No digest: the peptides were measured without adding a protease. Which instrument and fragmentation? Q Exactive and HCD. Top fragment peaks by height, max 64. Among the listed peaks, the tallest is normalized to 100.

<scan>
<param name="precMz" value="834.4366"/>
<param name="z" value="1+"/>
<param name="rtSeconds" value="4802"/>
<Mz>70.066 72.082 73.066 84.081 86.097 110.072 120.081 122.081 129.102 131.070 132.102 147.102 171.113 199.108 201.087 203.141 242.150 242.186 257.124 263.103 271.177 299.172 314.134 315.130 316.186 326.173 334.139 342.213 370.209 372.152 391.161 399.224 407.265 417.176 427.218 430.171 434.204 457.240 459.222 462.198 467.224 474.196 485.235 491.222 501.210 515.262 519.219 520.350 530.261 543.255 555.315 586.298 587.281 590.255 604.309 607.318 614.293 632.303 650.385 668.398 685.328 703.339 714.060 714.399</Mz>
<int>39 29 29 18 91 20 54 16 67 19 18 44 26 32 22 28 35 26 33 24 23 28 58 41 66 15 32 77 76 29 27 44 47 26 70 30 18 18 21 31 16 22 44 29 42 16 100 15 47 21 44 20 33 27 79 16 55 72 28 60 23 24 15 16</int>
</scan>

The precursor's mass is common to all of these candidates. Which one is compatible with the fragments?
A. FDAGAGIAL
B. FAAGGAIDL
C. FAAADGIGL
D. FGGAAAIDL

FDAGAGIAL, listed as A. Matched ions (b and y): 9 for A, 2 for B, 2 for C and 2 for D.

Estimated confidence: 0.98
Peaks accounted for: {"519.219": "b(6)", "86.097": "L/I immonium", "604.309": "a(7)", "632.303": "b(7)", "614.293": "b(7)-H2O", "120.081": "F immonium", "501.210": "b(6)-H2O", "315.130": "DAGA internal", "242.150": "AGI internal", "257.124": "AGAG internal", "334.139": "b(3)", "462.198": "b(5)", "491.222": "a(6)", "203.141": "y(2)", "299.172": "GAGI internal", "391.161": "b(4)", "263.103": "b(2)", "703.339": "b(8)", "685.328": "b(8)-H2O", "434.204": "a(5)", "132.102": "y(1)"}